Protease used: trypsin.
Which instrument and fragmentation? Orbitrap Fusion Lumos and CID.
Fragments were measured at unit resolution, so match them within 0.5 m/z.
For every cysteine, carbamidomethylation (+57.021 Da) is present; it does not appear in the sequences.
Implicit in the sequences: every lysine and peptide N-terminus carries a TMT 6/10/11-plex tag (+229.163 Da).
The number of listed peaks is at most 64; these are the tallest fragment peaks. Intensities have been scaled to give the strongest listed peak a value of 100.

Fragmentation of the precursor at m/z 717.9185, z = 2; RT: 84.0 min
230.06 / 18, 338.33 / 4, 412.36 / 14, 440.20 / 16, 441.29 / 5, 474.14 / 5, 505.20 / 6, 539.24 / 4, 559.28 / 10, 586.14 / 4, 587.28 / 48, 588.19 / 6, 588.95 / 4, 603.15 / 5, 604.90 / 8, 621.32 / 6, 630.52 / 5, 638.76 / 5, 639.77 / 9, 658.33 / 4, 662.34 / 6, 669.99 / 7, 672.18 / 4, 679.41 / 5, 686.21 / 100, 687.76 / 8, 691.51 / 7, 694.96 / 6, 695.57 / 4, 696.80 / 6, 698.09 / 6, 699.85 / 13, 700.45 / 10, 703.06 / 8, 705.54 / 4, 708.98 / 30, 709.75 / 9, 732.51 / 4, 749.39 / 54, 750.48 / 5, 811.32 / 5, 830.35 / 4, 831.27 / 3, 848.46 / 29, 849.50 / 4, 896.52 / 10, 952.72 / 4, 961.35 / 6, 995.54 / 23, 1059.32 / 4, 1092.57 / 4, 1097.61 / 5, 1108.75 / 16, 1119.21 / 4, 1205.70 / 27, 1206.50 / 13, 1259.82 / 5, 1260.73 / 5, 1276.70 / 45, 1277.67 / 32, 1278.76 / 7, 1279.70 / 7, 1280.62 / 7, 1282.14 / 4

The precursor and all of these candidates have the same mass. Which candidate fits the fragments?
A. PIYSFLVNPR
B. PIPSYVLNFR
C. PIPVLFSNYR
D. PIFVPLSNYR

D
Number of matched b and y ions: 5 for A, 5 for B, 10 for C and 12 for D.

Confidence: very high, 99%
Annotated peaks:
y(2): 338.33
a(2): 412.36
b(2): 440.20
b(2) isotope: 441.29
y(4): 539.24
a(3): 559.28
b(3): 587.28
b(3) isotope: 588.19
a(4): 658.33
b(4): 686.21
precursor-H2O++: 708.98
y(6): 749.39
y(6) isotope: 750.48
y(7)-H2O: 830.35
y(7): 848.46
y(7) isotope: 849.50
b(6): 896.52
y(8): 995.54
b(8): 1097.61
y(9): 1108.75